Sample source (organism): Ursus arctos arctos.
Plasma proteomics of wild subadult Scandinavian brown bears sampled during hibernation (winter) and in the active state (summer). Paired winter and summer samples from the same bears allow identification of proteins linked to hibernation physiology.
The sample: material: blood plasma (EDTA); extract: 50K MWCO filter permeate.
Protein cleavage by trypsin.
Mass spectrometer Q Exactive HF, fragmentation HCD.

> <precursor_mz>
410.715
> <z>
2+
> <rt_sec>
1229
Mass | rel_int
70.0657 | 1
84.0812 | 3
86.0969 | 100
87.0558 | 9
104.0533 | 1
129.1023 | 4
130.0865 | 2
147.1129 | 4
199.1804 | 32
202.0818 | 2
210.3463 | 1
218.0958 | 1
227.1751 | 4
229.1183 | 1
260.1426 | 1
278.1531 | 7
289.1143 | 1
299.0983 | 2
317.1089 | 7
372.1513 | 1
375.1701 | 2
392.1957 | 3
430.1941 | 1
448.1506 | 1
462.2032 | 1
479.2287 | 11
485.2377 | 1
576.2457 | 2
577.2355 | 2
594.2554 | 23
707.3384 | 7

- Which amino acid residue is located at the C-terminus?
  Lysine (K)

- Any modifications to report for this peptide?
  No modifications to list.

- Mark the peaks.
  147.1129 y1 | 278.1531 y2 | 392.1957 y3 | 479.2287 y4 | 594.2554 y5 | 707.3384 y6 | 227.1751 b2 | 129.1023 y1-H2O | 130.0865 y1-NH3 | 260.1426 y2-H2O | 375.1701 y3-NH3 | 462.2032 y4-NH3 | 576.2457 y5-H2O | 289.1143 y5-NH3++ | 199.1804 a2 | 202.0818 internal-SN | 229.1183 internal-LD | 299.0983 internal-DSN-H2O | 317.1089 internal-DSN | 430.1941 internal-LDSN | 448.1506 internal-DSNM | 84.0812 immonium K-NH3 | 86.0969 immonium L/I | 87.0558 immonium N | 104.0533 immonium M

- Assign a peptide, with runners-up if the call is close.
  {"LLDSNMK": "firm, 99%"}

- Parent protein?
  Apolipoprotein B (APOB, A0A452SJS0, Ursus americanus), residues 1419 to 1425; it is shared, with other genes numbering 1.

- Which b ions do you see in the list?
  b2.